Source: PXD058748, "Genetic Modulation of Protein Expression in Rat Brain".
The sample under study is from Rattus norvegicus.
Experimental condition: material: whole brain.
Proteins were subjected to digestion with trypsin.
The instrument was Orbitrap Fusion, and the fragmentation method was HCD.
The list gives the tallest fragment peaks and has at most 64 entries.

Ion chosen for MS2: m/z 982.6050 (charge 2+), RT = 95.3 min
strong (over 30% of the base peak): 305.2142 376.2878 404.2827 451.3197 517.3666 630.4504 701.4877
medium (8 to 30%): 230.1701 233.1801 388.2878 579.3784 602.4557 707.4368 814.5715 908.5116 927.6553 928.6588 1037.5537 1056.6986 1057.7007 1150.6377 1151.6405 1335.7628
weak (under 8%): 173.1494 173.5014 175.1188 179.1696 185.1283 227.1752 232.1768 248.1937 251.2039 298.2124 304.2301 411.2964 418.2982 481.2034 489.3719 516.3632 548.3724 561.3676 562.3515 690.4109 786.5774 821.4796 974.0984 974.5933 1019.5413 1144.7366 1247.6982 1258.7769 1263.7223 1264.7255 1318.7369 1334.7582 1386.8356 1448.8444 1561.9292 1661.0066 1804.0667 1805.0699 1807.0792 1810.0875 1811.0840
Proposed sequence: [TMTpro]-VLIALLESNQQK[TMTpro]
Match confidence: near certain
Precursor error: -0.4 ppm
Share of listed intensity explained: 79%
Cleavages seen: 11 of 11
From protein: Serine--tRNA ligase, mitochondrial (Sars2, D3ZM09)
Protein positions: 460-471
Species: Rattus norvegicus
Residues the ladder does not order: none
Ion assignments:
451.3197  y1
579.3784  y2
707.4368  y3
821.4796  y4
908.5116  y5
1037.5537  y6
1150.6377  y7
1263.7223  y8
1334.7582  y9
404.2827  b1
517.3666  b2
630.4504  b3
701.4877  b4
814.5715  b5
927.6553  b6
1056.6986  b7
561.3676  y2-H2O
562.3515  y2-NH3
690.4109  y3-NH3
1019.5413  y6-H2O
376.2878  a1
489.3719  a2
602.4557  a3
786.5774  a5
974.0984  parent-NH3 2+
185.1283  internal-IA
227.1752  internal-LI
298.2124  internal-LIA
411.2964  internal-LIAL
305.2142  tag ion
1057.7007  b7 13C
1151.6405  y7 13C
1264.7255  y8 13C
1335.7628  y9 13C